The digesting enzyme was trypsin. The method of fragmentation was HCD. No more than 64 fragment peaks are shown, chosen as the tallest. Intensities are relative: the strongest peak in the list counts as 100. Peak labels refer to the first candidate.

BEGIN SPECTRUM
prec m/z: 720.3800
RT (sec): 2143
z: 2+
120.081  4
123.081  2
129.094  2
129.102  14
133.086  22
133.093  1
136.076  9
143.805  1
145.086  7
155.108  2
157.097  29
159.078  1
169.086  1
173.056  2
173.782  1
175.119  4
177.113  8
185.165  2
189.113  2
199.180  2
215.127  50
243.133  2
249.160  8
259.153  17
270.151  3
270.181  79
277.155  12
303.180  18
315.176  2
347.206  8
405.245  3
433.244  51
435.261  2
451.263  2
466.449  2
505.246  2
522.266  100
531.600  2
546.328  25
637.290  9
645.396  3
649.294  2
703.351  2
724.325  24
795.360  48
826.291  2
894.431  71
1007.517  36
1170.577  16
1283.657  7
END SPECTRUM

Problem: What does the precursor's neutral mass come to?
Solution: Take the m/z, subtract 1.00728, multiply what remains by 2, and you get 1438.745 Da.

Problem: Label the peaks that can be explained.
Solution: a1 = 129.102 | immonium Y = 136.076 | b1 = 157.097 | int AS = 159.078 | y1 = 175.119 | int LY-CO = 249.160 | b2 = 270.181 | int LY = 277.155 | a3 = 405.245 | b3 = 433.244 | y4 = 522.266 | b4 = 546.328 | y5 = 637.290 | b5 = 645.396 | y6 = 724.325 | y7 = 795.360 | y8 = 894.431 | y9 = 1007.517 | y10 = 1170.577 | y11 = 1283.657

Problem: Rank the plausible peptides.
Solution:
#1 [+43.0058]-ILYIVASDPYSR (0.99)

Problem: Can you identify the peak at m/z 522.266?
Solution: The peak at m/z 522.266 is y4: the last 4 residues (PYSR), charge 1+.